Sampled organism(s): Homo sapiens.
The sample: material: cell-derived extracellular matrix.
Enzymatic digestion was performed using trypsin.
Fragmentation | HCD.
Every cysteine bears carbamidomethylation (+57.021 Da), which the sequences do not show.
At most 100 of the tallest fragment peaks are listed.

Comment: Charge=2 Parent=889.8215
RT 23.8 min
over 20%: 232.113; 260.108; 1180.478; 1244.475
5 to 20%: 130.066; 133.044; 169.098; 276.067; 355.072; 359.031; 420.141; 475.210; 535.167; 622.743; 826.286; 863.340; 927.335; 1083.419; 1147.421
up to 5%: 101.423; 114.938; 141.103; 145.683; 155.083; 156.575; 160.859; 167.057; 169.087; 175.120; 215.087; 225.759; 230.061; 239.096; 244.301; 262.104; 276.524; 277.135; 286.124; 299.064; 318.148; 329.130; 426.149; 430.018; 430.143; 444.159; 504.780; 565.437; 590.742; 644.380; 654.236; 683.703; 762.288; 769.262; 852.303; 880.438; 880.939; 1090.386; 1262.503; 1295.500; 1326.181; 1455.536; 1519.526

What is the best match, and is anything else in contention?
CVCDPGYTGDDCGM(+15.99)R
P(correct): 0.99

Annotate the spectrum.
133.04 (a_1), 155.08 (internal-PG), 175.12 (y_1), 232.11 (a_2), 260.11 (b_2), 276.07 (internal-CD), 318.15 (internal-PGY), 420.14 (b_3), 430.14 (internal-CDPG), 475.21 (y_4-64), 535.17 (b_4), 590.74 (y_11-64^2), 622.74 (y_11^2), 654.24 (y_5), 762.29 (y_7-64), 769.26 (y_6), 826.29 (y_7), 852.30 (b_7), 863.34 (y_8-64), 927.34 (y_8), 1083.42 (y_10-64), 1090.39 (y_9), 1147.42 (y_10), 1180.48 (y_11-64), 1244.48 (y_11), 1295.50 (y_12-64), 1455.54 (y_13-64), 1519.53 (y_13)